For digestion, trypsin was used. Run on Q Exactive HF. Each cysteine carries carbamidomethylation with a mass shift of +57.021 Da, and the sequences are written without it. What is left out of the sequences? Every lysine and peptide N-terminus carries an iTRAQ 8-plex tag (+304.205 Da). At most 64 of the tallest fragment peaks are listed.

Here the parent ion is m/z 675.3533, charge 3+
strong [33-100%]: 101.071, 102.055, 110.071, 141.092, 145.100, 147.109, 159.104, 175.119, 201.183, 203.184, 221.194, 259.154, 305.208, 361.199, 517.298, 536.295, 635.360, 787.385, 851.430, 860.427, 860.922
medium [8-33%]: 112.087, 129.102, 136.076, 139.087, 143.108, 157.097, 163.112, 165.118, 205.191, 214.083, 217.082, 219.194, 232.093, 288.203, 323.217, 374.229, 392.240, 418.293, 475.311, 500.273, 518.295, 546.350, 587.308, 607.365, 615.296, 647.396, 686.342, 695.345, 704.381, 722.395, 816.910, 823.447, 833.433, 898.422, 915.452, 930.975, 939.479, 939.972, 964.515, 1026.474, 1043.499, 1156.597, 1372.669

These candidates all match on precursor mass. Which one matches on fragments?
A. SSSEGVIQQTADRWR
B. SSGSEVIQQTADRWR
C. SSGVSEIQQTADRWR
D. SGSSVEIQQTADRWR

Candidate C: SSGVSEIQQTADRWR.

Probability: 99%
Ion assignments: imm. Q at 101.071, imm. E at 102.055, imm. R-NH3 at 112.087, internal GV-CO at 129.102, internal GV at 157.097, y1 at 175.119, internal SE at 217.082, y3²⁺ at 259.154, y2 at 361.199, b1 at 392.240, y3-NH3 at 500.273, y3 at 517.298, b3-H2O at 518.295, b3 at 536.295, y9²⁺ at 587.308, a4 at 607.365, y4-NH3 at 615.296, b4 at 635.360, y5-NH3 at 686.342, y11²⁺ at 695.345, b5-H2O at 704.381, b5 at 722.395, y6-NH3 at 787.385, y14²⁺ at 816.910, a6 at 823.447, b6-H2O at 833.433, b6 at 851.430, y7-NH3 at 915.452, b7 at 964.515, y8-NH3 at 1043.499, y9-NH3 at 1156.597, y11-NH3 at 1372.669